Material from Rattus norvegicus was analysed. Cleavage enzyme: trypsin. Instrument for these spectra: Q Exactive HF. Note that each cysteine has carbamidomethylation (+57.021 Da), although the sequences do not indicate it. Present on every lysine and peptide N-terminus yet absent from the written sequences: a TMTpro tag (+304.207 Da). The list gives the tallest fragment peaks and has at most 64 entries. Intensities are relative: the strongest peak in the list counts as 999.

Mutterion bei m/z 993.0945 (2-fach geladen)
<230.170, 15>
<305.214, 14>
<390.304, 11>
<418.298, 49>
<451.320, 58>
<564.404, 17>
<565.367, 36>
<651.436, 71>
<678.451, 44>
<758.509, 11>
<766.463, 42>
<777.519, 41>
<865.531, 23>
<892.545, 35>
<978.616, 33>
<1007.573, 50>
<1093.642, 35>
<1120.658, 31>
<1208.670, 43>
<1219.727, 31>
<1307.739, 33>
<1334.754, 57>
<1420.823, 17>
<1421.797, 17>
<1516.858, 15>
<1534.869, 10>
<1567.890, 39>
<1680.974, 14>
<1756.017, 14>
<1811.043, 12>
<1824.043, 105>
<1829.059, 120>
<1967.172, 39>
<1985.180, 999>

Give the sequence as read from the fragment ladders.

The 2+ precursor ion, m/z 993.0945, has neutral mass 1984.174 Da.

y ladder (C-terminus first), start = water + proton (19.018):
y1 451.320: +432.302 = K(+304.21)
y2 564.404: +113.084 = L/I
y3 651.436: +87.032 = S
y4 766.463: +115.027 = D
y5 865.531: +99.068 = V
y6 978.616: +113.085 = L/I
y7 1093.642: +115.026 = D
y8 1208.670: +115.028 = D
y9 1307.739: +99.069 = V
y10 1420.823: +113.084 = L/I
y11 1567.890: +147.067 = F
Gap from the last y ion to MH+: 417.29 = L/I with the terminal +304.21

From a start of one proton (1.007), the b ions read from the N-terminal end:
b1 418.298: +417.291 = L/I with the terminal +304.21
b2 565.367: +147.069 = F
b3 678.451: +113.084 = L/I
b4 777.519: +99.068 = V
b5 892.545: +115.026 = D
b6 1007.573: +115.028 = D
b7 1120.658: +113.085 = L/I
b8 1219.727: +99.069 = V
b9 1334.754: +115.027 = D
b10 1421.797: +87.043 = S
b11 1534.869: +113.072 = L/I
Between the last b ion and the whole peptide (MH+ - H2O): 432.30 = K(+304.21)

This spectrum was matched to LFLVDDLVDSLK, which has a computed mass of 1984.174 Da. Note that the steps do not separate L from I.

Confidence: 99%
Matched peaks:
* 451.320 = y1 +K
* 564.404 = y2 +L
* 651.436 = y3 +S
* 766.463 = y4 +D
* 865.531 = y5 +V
* 978.616 = y6 +L
* 1093.642 = y7 +D
* 1208.670 = y8 +D
* 1307.739 = y9 +V
* 1420.823 = y10 +L
* 1567.890 = y11 +F
* 418.298 = b1 +L
* 565.367 = b2 +F
* 678.451 = b3 +L
* 777.519 = b4 +V
* 892.545 = b5 +D
* 1007.573 = b6 +D
* 1120.658 = b7 +L
* 1219.727 = b8 +V
* 1334.754 = b9 +D
* 1421.797 = b10 +S
* 1534.869 = b11 +L
* 1516.858 = b11-H2O
* 390.304 = a1
* 1985.180 = precursor
* 305.214 = intact tag